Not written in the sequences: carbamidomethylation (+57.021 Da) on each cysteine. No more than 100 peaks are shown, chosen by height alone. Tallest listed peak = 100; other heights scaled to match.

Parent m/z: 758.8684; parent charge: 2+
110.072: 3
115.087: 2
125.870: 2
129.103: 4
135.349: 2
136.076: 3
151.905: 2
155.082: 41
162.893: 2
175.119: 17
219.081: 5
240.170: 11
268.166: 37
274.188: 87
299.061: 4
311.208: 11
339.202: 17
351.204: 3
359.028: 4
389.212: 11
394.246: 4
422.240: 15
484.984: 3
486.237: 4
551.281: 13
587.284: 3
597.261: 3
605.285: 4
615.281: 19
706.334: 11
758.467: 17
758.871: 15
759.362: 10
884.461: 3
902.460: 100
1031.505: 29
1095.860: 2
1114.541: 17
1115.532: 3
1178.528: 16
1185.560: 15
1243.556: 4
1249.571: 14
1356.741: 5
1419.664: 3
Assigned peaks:
- 155.082: b2
- 175.119: y1
- 219.081: internal AM[Oxidation]
- 240.170: a3
- 268.166: b3
- 274.188: y2
- 311.208: a4
- 339.202: b4
- 389.212: y3
- 422.240: b5-CH4SO
- 486.237: b5
- 551.281: b6-CH4SO
- 587.284: y5-H2O
- 597.261: b6-H2O
- 605.285: y5
- 615.281: b6
- 706.334: y6
- 758.871: parent++
- 884.461: y8-H2O
- 902.460: y8
- 1031.505: y9
- 1114.541: y10-CH4SO
- 1178.528: y10
- 1243.556: b12
- 1249.571: y11
- 1419.664: y13
Sequence: PGLAM[Oxidation]EPVTTDDVR (secure)
Elemental formula: C63H105N17O24S
Calculated mass: 1515.7239 Da
Mass error: -1.1 ppm
Bond coverage: 11 of 13
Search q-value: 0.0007
Precursor neutral mass: 1515.722 Da
Cleavage: one end was not made by the enzyme
Residues whose order the peaks leave open: P7-V8, T10-D11

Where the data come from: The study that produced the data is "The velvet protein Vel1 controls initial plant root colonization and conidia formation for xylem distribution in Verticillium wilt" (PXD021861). This one is from Verticillium dahliae JR2. Recorded for this sample: strain: JR2; material: mycelium; medium: potato dextrose medium; time: 72 h growth; extract: GFP-Trap affinity pull-down. The proteins were cleaved with trypsin. The mass spectrometer used for acquisition was Q Exactive HF. Note that fragments of known charge are reported as if singly charged.